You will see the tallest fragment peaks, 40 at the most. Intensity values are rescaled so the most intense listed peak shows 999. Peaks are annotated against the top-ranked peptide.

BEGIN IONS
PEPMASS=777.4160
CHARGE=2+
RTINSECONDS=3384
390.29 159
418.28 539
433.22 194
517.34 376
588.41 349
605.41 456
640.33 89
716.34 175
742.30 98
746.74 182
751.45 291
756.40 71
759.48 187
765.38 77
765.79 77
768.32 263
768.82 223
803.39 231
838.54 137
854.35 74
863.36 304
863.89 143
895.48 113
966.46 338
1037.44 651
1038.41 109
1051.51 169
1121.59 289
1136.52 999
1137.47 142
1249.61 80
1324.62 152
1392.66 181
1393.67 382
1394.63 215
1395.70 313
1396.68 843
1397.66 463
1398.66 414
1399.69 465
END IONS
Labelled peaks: 433.22 [y4+]; 716.34 [y7+]; 803.39 [y8+]; 966.46 [y9+]; 1037.44 [y10+]; 1136.52 [y11+]; 418.28 [b1+]; 517.34 [b2+]; 588.41 [b3+]; 751.45 [b4+]; 838.54 [b5+]; 895.48 [b6+]; 1121.59 [b8+]; 390.29 [a1+]; 768.32 [prec-H2O++]; 1038.41 [y10+ 13C]; 1137.47 [y11+ 13C]
Possible sequences:
- [TMTpro]-LVAYSGPENGSR, probability 0.99
Modifications: a TMTpro tag on the N-terminus; Molecular formula: C61[13C]7H109N17[15N]2O22; Monoisotopic mass: 1552.8170 Da; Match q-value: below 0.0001; Protein match: 4-hydroxyphenylpyruvate dioxygenase (KY5_3070c, A0A291Q949); Protein positions: 51-62

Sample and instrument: The analysed material came from Streptomyces formicae. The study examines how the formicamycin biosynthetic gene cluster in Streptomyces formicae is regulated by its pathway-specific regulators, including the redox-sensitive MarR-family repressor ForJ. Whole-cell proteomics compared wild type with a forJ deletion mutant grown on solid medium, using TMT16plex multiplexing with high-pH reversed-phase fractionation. Conditions of this sample: material: whole-cell biomass; medium: SFM agar; time: 5 days growth. Proteins were digested with trypsin. For these measurements the instrument was Orbitrap Eclipse and fragmentation was done by CID. Fragment m/z values are accurate only to about 0.5.